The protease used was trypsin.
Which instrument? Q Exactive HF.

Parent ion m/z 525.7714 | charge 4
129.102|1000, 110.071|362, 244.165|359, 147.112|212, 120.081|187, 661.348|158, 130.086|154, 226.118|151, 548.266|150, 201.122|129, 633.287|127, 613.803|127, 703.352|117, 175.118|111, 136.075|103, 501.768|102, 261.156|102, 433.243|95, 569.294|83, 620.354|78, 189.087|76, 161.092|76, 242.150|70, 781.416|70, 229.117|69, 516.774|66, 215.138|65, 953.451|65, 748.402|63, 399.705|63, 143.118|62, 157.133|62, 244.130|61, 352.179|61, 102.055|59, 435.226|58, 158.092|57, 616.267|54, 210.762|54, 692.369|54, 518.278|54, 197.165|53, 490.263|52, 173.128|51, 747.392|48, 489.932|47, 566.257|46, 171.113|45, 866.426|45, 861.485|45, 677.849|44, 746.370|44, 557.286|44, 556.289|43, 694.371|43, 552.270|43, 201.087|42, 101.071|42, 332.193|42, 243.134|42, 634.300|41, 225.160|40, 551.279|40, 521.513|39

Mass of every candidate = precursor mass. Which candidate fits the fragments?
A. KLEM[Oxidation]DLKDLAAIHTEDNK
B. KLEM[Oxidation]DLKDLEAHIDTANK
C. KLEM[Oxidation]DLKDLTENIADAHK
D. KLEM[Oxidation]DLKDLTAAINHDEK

Option B, KLEM[Oxidation]DLKDLEAHIDTANK.

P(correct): 99%
Interpreted peaks: 147.112 -> y1 | 261.156 -> y2 | 332.193 -> y3 | 433.243 -> y4 | 548.266 -> y5 | 661.348 -> y6 | 399.705 -> y7²⁺ | 435.226 -> y8²⁺ | 556.289 -> y10²⁺ | 613.803 -> y11²⁺ | 677.849 -> y12²⁺ | 489.932 -> y13³⁺ | 633.287 -> b5 | 746.370 -> b6 | 518.278 -> b13³⁺ | 129.102 -> y1-H2O | 130.086 -> y1-NH3 | 244.130 -> y2-NH3 | 225.160 -> b2-NH3 | 569.294 -> b5-CH4SO | 616.267 -> b5-NH3 | 521.513 -> precursor-NH3⁴⁺ | 102.055 -> imm E | 110.071 -> imm H | 490.263 -> y13³⁺ isotope